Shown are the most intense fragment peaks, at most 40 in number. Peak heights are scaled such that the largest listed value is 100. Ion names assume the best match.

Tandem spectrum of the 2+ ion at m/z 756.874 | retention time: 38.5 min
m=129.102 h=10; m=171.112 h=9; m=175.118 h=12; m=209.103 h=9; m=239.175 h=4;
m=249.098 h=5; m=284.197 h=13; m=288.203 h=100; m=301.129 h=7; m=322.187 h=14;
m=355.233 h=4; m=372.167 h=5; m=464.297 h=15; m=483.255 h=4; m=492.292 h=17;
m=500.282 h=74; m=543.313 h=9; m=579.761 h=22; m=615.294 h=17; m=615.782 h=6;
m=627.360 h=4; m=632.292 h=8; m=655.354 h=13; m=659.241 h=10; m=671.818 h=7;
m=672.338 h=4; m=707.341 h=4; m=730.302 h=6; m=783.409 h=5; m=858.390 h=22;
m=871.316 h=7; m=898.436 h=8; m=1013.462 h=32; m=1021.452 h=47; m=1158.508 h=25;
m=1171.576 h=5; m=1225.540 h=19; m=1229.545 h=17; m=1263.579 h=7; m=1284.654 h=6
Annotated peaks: 175.12 = y1+; 288.20 = y2+; 500.28 = y4+; 858.39 = y7+; 1021.45 = y8+; 1158.51 = y9+; 579.76 = y9++; 1229.55 = y10+; 671.82 = y11++; 707.34 = y12++; 171.11 = b2+; 284.20 = b3+; 355.23 = b4+; 492.29 = b5+; 655.35 = b6+; 783.41 = b7+; 898.44 = b8+; 1013.46 = b9+; 1225.54 = b11+; 483.26 = y4-NH3+; 464.30 = a5+; 627.36 = a6+; 209.10 = AH internal; 301.13 = HY internal; 322.19 = IAH internal; 372.17 = AHY internal
Top hit: VAIAHYQDDPDLR, probability 0.99
Theoretical neutral mass: 1511.7369 Da; Intensity explained: 83%; Backbone bonds with an ion: 11 of 12; Source protein: Tetraspanin-10 (TSPAN10, Q9H1Z9); Protein positions: 188-200; Species: Homo sapiens; Precursor neutral mass: 1511.733 Da

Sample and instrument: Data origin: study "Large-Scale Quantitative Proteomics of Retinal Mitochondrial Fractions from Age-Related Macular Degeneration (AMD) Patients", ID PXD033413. The sample was obtained from Homo sapiens. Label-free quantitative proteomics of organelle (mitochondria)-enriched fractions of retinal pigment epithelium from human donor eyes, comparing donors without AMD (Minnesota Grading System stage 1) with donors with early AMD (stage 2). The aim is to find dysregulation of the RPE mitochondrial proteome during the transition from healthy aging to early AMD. Sample details: material: retinal pigment epithelium, organelle-enriched fraction; clinical group: no AMD (Minnesota Grading System stage 1). Protein digestion was performed with trypsin. Acquired on Orbitrap Fusion Lumos.